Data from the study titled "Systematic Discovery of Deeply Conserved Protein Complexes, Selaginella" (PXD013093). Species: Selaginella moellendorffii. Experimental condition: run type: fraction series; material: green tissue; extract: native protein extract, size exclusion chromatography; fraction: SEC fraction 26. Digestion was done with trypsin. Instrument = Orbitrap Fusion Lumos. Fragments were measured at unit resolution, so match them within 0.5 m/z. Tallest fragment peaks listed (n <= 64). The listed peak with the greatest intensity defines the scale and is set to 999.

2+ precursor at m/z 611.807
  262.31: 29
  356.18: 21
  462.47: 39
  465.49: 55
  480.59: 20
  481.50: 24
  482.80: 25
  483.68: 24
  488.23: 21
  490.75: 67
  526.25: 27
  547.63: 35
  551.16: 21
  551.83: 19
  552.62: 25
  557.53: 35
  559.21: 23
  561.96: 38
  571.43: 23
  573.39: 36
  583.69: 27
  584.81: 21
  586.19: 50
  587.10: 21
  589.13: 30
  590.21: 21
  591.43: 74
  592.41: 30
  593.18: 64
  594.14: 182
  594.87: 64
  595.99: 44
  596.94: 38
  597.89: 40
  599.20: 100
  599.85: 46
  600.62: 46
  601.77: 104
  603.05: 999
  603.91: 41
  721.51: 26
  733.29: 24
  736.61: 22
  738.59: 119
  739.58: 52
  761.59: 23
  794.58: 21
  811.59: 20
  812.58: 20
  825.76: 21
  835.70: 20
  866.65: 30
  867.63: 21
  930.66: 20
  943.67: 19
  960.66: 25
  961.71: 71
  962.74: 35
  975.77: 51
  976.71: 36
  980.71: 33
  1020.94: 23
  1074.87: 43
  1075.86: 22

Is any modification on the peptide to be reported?
No, nothing to report.

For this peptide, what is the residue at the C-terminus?
R, arginine.

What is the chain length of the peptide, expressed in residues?
10 amino acid residues.

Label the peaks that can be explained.
262.31  y2
462.47  y4
573.39  y5-H2O
591.43  y5
592.41  y5 13C
603.05  prec-H2O(2+)
721.51  y6-NH3
738.59  y6
739.58  y6 13C
761.59  b6
866.65  y7
867.63  y7 13C
943.67  b8-H2O
961.71  b8
980.71  y8

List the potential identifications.
ELNKFEAESR (confidence 0.99)

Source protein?
Pentapeptide repeat-containing protein (SELMODRAFT_96317, D8RM75), residues 28 to 37; number of other genes with the same peptide: 1.

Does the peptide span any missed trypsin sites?
Count: 1. Location: after K4.